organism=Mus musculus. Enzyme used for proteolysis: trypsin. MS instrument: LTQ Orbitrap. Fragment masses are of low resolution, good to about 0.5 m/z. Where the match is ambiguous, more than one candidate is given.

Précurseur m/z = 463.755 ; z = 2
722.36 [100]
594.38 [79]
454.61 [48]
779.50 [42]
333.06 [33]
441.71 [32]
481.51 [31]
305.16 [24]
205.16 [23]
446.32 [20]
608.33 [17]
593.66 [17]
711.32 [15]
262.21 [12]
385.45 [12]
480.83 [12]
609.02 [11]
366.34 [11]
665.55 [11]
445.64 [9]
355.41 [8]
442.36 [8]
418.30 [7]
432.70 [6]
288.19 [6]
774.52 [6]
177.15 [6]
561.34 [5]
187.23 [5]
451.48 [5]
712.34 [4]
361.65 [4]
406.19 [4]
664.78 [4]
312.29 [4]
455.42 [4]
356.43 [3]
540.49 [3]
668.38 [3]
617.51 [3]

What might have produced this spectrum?
FGGALDAAAK(+6)
Posterior probability: 99%
Not ruled out: none found

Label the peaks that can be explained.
{"177.15": "a2", "187.23": "b2-H2O", "205.16": "b2", "262.21": "b3", "305.16": "a4", "333.06": "b4 or y7 2+", "366.34": "y4", "418.30": "a5", "446.32": "b5", "454.61": "parent-H2O 2+", "481.51": "y5", "561.34": "b6", "594.38": "y6", "665.55": "y7", "722.36": "y8", "774.52": "b9", "779.50": "y9"}

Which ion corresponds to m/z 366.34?
m/z 366.34 corresponds to y4, i.e. the last 4 residues (AAAK), charge 1+.

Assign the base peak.
m/z 722.36 is labelled y8, which refers to the last 8 residues (GALDAAAK), charge 1+.

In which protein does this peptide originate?
ATP-citrate synthase (Acly, Q91V92), residues 925 to 934.